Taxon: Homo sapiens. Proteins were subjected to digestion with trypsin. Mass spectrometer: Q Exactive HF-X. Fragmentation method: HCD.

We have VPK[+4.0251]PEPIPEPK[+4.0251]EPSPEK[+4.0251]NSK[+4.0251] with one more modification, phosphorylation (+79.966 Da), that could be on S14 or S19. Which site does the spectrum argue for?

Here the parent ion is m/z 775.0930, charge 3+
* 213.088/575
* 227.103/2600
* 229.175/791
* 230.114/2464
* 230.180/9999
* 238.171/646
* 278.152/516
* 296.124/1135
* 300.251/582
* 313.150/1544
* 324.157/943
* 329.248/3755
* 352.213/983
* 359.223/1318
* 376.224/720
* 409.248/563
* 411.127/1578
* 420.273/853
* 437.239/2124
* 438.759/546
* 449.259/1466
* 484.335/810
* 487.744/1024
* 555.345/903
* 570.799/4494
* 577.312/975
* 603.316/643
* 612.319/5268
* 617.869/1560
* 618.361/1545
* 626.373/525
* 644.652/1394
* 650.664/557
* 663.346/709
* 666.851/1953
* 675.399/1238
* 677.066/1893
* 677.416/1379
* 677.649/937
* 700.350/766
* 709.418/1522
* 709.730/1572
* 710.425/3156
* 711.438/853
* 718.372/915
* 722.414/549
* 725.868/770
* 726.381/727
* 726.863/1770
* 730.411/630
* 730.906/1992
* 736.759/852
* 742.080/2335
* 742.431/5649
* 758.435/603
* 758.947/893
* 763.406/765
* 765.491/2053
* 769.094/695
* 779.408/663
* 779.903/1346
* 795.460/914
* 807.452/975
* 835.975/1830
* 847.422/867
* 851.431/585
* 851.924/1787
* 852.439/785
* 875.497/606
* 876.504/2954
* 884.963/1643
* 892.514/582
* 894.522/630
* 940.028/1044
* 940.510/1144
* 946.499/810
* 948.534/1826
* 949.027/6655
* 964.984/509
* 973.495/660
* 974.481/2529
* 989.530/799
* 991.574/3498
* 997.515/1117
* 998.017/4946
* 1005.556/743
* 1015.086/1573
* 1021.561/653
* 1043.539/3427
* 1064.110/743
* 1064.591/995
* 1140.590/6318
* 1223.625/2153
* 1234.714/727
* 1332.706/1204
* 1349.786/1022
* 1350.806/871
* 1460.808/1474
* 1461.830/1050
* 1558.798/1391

The modification must be on S14, not on S19, to fit y3 at 352.213, y6 at 710.425 and b18++ at 1043.539. The modification is assigned to S14: VPK[+4.0251]PEPIPEPK[+4.0251]EPS[+79.9663]PEK[+4.0251]NSK[+4.0251].

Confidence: near certain, 99%
Labelled peaks:
227.103 internal-PE
230.180 internal-PK[+4.0251]
238.171 y2
324.157 internal-PEP
329.248 b3
352.213 y3
359.223 internal-K[+4.0251]PE
437.239 internal-PEPI
438.759 y8-H3PO4++
484.335 y4
487.744 y8++
555.345 b5
617.869 y11-H3PO4++
666.851 y11++
675.399 b12++
710.425 y6
730.906 y13-H3PO4++
742.431 p-H3PO4+++
758.435 b14-H3PO4++
765.491 b7
769.094 p-H2O+++
779.903 y13++
835.975 y15-H3PO4++
876.504 y8-H3PO4
884.963 y15++
949.027 y17-H3PO4++
974.481 y8
991.574 b9
998.017 y17++
1005.556 y9-H3PO4
1015.086 y18-H3PO4++
1043.539 b18++
1234.714 y11-H3PO4
1332.706 y11
1349.786 b12
1460.808 y13-H3PO4
1558.798 y13